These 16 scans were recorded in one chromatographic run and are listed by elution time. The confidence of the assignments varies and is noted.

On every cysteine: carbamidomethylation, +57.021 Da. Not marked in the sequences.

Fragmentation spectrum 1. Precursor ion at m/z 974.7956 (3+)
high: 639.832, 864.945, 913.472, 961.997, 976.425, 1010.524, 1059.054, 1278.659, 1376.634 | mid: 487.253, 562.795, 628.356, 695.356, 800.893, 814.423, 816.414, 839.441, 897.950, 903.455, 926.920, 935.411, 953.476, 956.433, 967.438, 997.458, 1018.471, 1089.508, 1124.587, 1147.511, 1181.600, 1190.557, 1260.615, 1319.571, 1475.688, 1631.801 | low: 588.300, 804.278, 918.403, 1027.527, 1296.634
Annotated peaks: 628.36 -> y7; 814.42 -> y9; 913.47 -> y10; 1027.53 -> y12; 1124.59 -> y13; 562.80 -> y13^2+; 1181.60 -> y14; 1278.66 -> y15; 639.83 -> y15^2+; 1631.80 -> y18; 816.41 -> y18^2+; 864.95 -> y19^2+; 962.00 -> y21^2+; 1010.52 -> y22^2+; 1059.05 -> y23^2+; 804.28 -> b8; 953.48 -> y11-NH3; 695.36 -> y16-NH3^2+
Peptide call: GGQSGPCCPPPPPPQQPGPGGVADGRPGGGK at M+2 (prob. 90%)

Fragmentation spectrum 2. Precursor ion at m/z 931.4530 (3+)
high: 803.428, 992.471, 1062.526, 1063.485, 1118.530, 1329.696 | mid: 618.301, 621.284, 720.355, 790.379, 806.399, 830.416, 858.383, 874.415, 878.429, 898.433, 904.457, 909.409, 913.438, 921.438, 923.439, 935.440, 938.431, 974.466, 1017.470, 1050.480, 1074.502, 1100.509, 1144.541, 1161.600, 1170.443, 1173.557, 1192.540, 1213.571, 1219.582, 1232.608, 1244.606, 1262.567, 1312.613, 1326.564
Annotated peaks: 621.28 -> y7; 720.36 -> y8; 878.43 -> y10; 935.44 -> y11; 992.47 -> y12; 1063.49 -> y13; 1219.58 -> y15; 1118.53 -> y27^2+; 974.47 -> y12-H2O; 1144.54 -> y14-H2O
Peptide call: ASPQ[+0.9840]GIPPHASGAPSSGAGVAGGSAVGASSGDK at M+2 (prob. 50%) or ASPQGIPPHASGAPSSGAGVAGGSAVGASSGDK at M+3 (prob. 40%)

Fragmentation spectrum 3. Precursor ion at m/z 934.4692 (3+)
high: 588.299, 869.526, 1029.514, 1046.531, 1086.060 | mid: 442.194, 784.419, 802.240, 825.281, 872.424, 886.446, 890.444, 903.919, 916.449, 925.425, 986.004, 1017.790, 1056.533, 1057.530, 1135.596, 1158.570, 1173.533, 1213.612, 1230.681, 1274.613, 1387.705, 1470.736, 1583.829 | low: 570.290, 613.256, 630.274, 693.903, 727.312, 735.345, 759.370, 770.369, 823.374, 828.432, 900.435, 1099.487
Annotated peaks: 588.30 -> y6; 784.42 -> y8; 872.42 -> y17^2+; 986.00 -> y20^2+; 1029.51 -> y21^2+; 1086.06 -> y22^2+; 1135.60 -> y23^2+; 630.27 -> b6; 1057.53 -> b11; 1213.61 -> b12; 570.29 -> y6-H2O; 613.26 -> b6-NH3; 900.44 -> b18-NH3^2+; 442.19 -> PGATD internal
Peptide call: SGQEEVISGVARPYSQGAAEPVPGATDK at M+1 (prob. 90%)

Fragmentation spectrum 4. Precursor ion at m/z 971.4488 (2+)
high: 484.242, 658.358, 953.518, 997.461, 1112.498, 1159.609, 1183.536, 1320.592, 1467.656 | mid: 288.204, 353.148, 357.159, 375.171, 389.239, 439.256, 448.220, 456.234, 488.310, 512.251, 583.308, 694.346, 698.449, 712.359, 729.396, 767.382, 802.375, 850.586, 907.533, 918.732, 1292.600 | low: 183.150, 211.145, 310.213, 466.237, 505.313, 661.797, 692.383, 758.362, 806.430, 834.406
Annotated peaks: 288.20 -> y2; 767.38 -> y6; 997.46 -> y8; 1112.50 -> y9; 1183.54 -> y10; 1320.59 -> y11; 1467.66 -> y12; 375.17 -> b3; 758.36 -> b6; 357.16 -> b3-H2O; 456.23 -> b4-H2O
Peptide call: CLTVFHADTEYNSDIR at M+1 (prob. 99%)

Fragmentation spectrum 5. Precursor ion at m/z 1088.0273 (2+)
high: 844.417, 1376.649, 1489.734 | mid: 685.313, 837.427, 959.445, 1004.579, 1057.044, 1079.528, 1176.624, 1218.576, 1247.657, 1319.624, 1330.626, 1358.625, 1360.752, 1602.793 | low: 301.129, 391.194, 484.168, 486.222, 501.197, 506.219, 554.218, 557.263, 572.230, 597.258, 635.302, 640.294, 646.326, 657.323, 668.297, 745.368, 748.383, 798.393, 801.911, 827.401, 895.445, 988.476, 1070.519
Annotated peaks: 391.19 -> y3; 506.22 -> y4; 844.42 -> y7; 959.45 -> y8; 1218.58 -> y10; 1319.62 -> y11; 1376.65 -> y12; 1489.73 -> y13; 745.37 -> y13^2+; 801.91 -> y14^2+; 837.43 -> y15^2+; 501.20 -> b5; 572.23 -> b6; 685.31 -> b7; 798.39 -> b8; 1330.63 -> b13; 1070.52 -> y9-NH3; 1358.63 -> y12-H2O; 484.17 -> b5-NH3; 554.22 -> b6-H2O; 657.32 -> a7
Peptide call: AQADDALIGTMKDPQLDSER at M+1 (prob. 99%)

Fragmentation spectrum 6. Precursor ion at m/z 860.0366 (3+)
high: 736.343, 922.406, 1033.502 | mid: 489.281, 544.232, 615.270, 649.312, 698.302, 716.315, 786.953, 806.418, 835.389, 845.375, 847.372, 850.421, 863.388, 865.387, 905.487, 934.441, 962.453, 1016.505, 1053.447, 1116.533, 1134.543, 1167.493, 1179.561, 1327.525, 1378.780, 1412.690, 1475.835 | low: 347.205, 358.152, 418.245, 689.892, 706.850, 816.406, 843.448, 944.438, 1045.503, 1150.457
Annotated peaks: 347.21 -> y3; 418.25 -> y4; 489.28 -> y5; 649.31 -> y6; 736.34 -> y7; 865.39 -> y8; 922.41 -> y9; 1053.45 -> y10; 1167.49 -> y11; 1327.53 -> y12; 358.15 -> b3; 544.23 -> b4; 615.27 -> b5; 716.32 -> b6; 863.39 -> b7; 962.45 -> b8; 1033.50 -> b9; 1134.54 -> b10; 847.37 -> y8-H2O; 1150.46 -> y11-NH3; 698.30 -> b6-H2O; 845.38 -> b7-H2O; 944.44 -> b8-H2O; 1116.53 -> b10-H2O; 835.39 -> a7
Peptide call: GYHWATFVATDCNMGESCAATAR at M+2 (prob. 99%)

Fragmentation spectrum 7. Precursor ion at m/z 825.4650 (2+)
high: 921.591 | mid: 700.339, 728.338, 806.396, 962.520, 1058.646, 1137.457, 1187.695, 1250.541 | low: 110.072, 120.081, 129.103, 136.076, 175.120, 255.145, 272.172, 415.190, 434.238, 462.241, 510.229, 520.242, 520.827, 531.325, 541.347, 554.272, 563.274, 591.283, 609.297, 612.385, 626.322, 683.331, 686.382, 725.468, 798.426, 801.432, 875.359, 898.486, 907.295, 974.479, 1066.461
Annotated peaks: 175.12 -> y1; 272.17 -> y2; 541.35 -> y5; 612.39 -> y6; 725.47 -> y7; 921.59 -> y9; 1058.65 -> y10; 1187.70 -> y11; 462.24 -> b5; 591.28 -> b6; 728.34 -> b7; 255.15 -> y2-NH3; 434.24 -> a5; 700.34 -> a7; 110.07 -> Imm-H; 120.08 -> Imm-F
Peptide call: AFSGVEHPVIAGIVPR at M+1 (prob. 99%)

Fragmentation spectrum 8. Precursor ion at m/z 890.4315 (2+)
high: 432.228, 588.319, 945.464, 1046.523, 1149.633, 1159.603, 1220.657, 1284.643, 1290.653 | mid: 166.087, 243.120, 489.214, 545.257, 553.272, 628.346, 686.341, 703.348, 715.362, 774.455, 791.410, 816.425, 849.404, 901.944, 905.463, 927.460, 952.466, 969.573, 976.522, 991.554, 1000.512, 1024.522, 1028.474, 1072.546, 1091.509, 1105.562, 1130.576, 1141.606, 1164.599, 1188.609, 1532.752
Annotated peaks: 432.23 -> y4; 588.32 -> y6; 703.35 -> y7; 816.43 -> y8; 945.46 -> y9; 1046.52 -> y10; 1159.60 -> y11; 1290.65 -> y12; 1532.75 -> y14; 489.21 -> b4; 927.46 -> y9-H2O; 1141.61 -> y11-H2O
Peptide call: VM[+15.9949]NQMLTEIDGVGPMK at M+1 (prob. 99%)

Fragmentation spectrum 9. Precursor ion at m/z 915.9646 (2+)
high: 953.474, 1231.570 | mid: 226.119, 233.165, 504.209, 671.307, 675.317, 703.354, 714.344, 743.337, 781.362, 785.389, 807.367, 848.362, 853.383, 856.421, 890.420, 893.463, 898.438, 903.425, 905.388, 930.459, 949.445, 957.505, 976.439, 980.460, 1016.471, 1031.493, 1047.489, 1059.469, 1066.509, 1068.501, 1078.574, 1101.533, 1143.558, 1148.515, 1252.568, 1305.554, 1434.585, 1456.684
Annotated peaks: 714.34 -> y5; 785.39 -> y6; 856.42 -> y7; 953.47 -> y8; 1068.50 -> y9; 1231.57 -> y10; 1456.68 -> y12; 671.31 -> y11-H2O^2+; 233.17 -> a2; 226.12 -> PQ internal; 504.21 -> PQYD internal
Peptide call: FILPQYDPAAFEQYK at M+1 (prob. 99%)

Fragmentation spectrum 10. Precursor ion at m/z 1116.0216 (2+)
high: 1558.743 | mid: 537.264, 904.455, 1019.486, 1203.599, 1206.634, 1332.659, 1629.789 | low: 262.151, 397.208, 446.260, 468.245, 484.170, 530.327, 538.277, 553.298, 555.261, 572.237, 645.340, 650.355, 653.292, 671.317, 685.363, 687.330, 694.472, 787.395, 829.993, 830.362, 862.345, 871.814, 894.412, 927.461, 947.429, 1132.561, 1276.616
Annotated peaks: 530.33 -> y4; 904.46 -> y7; 1019.49 -> y8; 1132.56 -> y9; 1203.60 -> y10; 1332.66 -> y11; 1558.74 -> y13; 1629.79 -> y14; 653.29 -> b7-H2O
Peptide call: AVNGEEAPEEALDCVDEILR at M+2 (prob. 65%) or AVN[+0.9840]GEEAPEEALDCVDEILR at M+1 (prob. 25%)

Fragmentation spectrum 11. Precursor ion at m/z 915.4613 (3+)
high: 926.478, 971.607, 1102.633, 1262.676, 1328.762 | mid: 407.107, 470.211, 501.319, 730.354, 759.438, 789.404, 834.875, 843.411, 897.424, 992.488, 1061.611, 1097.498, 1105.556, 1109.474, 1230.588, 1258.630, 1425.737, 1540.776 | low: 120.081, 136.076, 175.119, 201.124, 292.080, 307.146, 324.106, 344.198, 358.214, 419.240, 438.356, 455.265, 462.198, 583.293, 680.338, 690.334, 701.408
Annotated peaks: 307.15 -> y2; 470.21 -> y3; 583.29 -> y4; 730.35 -> y5; 926.48 -> y7; 358.21 -> b3; 455.27 -> b4; 701.41 -> b6; 1105.56 -> b10; 120.08 -> Imm-F; 136.08 -> Imm-Y
Peptide call: IPFPVFTTSDVNGPETNPVFLYCK at M+2 (prob. 80%) or IPFPVFTTSDVN[+0.9840]GPETNPVFLYCK at M+1 (prob. 10%)

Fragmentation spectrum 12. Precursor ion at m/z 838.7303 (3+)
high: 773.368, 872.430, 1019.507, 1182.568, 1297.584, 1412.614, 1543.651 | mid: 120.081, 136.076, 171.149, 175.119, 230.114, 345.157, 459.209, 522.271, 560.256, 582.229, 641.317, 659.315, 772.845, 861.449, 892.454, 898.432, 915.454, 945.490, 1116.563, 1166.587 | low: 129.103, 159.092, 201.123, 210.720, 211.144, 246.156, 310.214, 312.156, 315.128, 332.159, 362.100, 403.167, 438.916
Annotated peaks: 175.12 -> y1; 246.16 -> y2; 522.27 -> y4; 659.32 -> y5; 773.37 -> y6; 872.43 -> y7; 1019.51 -> y8; 1182.57 -> y9; 1297.58 -> y10; 1412.61 -> y11; 1543.65 -> y12; 641.32 -> y5-H2O; 171.15 -> a2; 315.13 -> EAN internal; 345.16 -> CLA internal; 362.10 -> MDD internal; 120.08 -> Imm-F; 136.08 -> Imm-Y
Peptide call: VVEANCLALMDDYFVNHFEAR at M+1 (prob. 98%)

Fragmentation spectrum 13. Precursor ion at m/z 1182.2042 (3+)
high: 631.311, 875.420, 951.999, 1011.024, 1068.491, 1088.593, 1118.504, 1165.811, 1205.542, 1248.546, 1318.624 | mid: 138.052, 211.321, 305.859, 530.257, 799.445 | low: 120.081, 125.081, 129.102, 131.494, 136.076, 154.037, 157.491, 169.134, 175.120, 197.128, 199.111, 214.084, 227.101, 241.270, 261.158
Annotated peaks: 175.12 -> y1; 530.26 -> y4; 631.31 -> y5; 875.42 -> y7; 1118.50 -> y9; 1205.54 -> y10; 1318.62 -> y11; 169.13 -> PV-CO internal; 197.13 -> PV internal; 227.10 -> PE internal; 136.08 -> Imm-Y
Peptide call: LMSPYWDSHMSIPVM[+15.9949]DWMLSNEMITPEER at M+3 (prob. 25%) or LMSPYWDSHM[+15.9949]SIPVMDWMLSNEMITPEER at M+3 (prob. 20%) or LMSPYWDSHMSIPVMDWM[+15.9949]LSNEMITPEER at M+3 (prob. 20%) or LM[+15.9949]SPYWDSHMSIPVMDWMLSNEMITPEER at M+3 (prob. 20%)

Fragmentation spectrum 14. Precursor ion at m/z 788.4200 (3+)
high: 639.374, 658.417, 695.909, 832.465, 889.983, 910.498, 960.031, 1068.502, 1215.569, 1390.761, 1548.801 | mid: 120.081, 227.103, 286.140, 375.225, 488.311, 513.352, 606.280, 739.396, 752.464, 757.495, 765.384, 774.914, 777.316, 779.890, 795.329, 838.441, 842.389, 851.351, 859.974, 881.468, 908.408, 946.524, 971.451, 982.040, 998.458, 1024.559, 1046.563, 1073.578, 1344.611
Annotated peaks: 375.23 -> y3; 488.31 -> y4; 658.42 -> y6; 1390.76 -> y13; 739.40 -> y14^2+; 774.91 -> y15^2+; 859.97 -> y17^2+; 910.50 -> y18^2+; 960.03 -> y19^2+; 1024.56 -> y20^2+; 286.14 -> SPT internal; 120.08 -> Imm-F
Peptide call: FAPEVTAVASPTGENLVAVILDK + a sodium ion in place of a proton (+21.982 Da) (site open) (prob. 90%)

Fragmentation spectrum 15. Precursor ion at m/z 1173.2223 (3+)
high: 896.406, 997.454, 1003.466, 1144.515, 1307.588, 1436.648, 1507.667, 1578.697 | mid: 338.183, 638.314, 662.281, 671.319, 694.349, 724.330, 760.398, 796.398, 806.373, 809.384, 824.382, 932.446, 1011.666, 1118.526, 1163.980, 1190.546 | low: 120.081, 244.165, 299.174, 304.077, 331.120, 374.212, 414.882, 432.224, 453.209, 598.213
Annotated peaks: 338.18 -> y2; 453.21 -> y3; 694.35 -> y5; 809.38 -> y6; 896.41 -> y7; 997.45 -> y8; 1144.52 -> y9; 1307.59 -> y10; 1436.65 -> y11; 1507.67 -> y12; 1578.70 -> y13; 374.21 -> b3; 638.31 -> b5; 824.38 -> b7; 1003.47 -> y17-H2O^2+; 806.37 -> b7-H2O; 671.32 -> PLTTEE internal; 120.08 -> Imm-F
Peptide call: ILM[+15.9949]TYGEPLTTEEFNALAAEYFTSDQIDYR (prob. 90%)

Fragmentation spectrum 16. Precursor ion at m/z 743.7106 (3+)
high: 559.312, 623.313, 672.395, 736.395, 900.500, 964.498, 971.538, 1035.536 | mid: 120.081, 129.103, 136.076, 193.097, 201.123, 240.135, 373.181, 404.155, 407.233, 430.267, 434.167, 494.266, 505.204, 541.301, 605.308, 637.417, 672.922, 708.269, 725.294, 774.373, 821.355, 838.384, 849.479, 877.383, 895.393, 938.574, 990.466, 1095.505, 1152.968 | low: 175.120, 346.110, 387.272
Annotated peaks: 407.23 -> y3; 494.27 -> y4; 623.31 -> y5; 736.40 -> y6; 849.48 -> y7; 964.50 -> y8; 1035.54 -> y9; 725.29 -> b6; 838.38 -> b7; 895.39 -> b8; 1095.51 -> b10; 129.10 -> y1-H2O; 430.27 -> y4-CH4SO; 559.31 -> y5-CH4SO; 605.31 -> y5-H2O; 672.40 -> y6-CH4SO; 971.54 -> y9-CH4SO; 708.27 -> b6-NH3; 821.36 -> b7-NH3; 877.38 -> b8-H2O; 990.47 -> b9-H2O; 193.10 -> a2; 201.12 -> LS internal; 404.16 -> NW[+31.9898]A internal; 434.17 -> TNW[+31.9898] internal; 505.20 -> TNW[+31.9898]A internal; 136.08 -> Imm-Y
Peptide call: GYTNW[+31.9898]AIGLSVADLIESM[+15.9949]LK (prob. 80%)

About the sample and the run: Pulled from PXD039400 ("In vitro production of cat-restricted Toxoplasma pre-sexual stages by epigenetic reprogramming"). Organisms in this study: Homo sapiens and Toxoplasma gondii RH. Infected human fibroblasts were lysed in cell lysis buffer. Proteins were stacked on a NuPAGE gel and digested in-gel with trypsin. NanoLC-MS/MS used a 200 cm µPAC column, a 360-min gradient and a Q Exactive HF. enzyme=trypsin. Mass spectrometer: Q Exactive HF.